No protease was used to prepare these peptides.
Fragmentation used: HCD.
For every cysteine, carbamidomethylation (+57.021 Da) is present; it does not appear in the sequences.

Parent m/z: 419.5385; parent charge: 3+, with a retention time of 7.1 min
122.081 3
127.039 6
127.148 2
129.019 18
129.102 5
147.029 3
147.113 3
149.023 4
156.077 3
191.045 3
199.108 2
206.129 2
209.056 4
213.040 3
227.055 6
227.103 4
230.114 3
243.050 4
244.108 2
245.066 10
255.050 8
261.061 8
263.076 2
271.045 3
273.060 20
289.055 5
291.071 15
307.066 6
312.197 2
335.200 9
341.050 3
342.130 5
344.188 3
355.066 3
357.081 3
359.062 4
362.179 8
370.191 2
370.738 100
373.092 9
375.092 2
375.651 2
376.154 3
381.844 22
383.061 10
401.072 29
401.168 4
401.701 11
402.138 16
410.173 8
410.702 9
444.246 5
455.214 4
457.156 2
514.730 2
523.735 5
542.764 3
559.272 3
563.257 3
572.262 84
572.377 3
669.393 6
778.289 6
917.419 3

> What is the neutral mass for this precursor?
It comes to 1255.594 Da, via (m/z − 1.00728) × 3.

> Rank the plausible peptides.
IPEDDKDAPEK
Posterior probability: 99%

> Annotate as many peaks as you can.
y1-H2O	129.10
y1	147.11
PED internal	342.13
y6 2+	344.19
y10 3+	381.84
y7 2+	401.70
y4	444.25
b4	455.21
PEDD internal	457.16
y9-H2O 2+	514.73
y9 2+	523.74
y5	559.27
y10-H2O 2+	563.26
y10 2+	572.26
y8	917.42